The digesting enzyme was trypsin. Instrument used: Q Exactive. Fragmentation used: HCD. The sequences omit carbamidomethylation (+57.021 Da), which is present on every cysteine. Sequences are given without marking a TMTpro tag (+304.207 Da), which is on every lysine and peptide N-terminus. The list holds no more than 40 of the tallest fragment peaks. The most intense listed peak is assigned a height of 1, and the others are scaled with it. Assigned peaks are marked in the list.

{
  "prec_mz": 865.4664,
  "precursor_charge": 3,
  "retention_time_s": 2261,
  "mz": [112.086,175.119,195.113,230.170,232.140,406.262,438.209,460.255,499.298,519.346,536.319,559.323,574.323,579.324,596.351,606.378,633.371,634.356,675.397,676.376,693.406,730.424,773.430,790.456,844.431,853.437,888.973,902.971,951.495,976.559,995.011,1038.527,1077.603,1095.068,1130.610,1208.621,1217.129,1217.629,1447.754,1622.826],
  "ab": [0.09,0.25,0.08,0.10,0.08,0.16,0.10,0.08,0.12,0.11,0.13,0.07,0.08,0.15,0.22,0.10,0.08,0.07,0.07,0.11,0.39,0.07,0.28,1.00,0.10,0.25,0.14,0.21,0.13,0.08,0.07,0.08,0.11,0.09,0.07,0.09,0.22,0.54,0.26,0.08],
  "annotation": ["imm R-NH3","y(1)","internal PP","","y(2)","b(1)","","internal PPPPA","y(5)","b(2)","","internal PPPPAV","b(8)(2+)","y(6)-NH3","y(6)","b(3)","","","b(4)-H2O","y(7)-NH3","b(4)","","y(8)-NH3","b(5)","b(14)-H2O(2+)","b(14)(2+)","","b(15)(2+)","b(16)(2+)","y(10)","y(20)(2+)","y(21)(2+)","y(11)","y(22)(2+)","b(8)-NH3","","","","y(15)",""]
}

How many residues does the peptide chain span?
Number of residues: 23.

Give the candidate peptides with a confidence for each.
TLSSPSNRPSGETSVPPPPAVGR - 99%

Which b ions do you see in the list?
b1, b2, b3, b4, b5, b8, b14, b15 and b16.

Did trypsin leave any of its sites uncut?
Count: 0.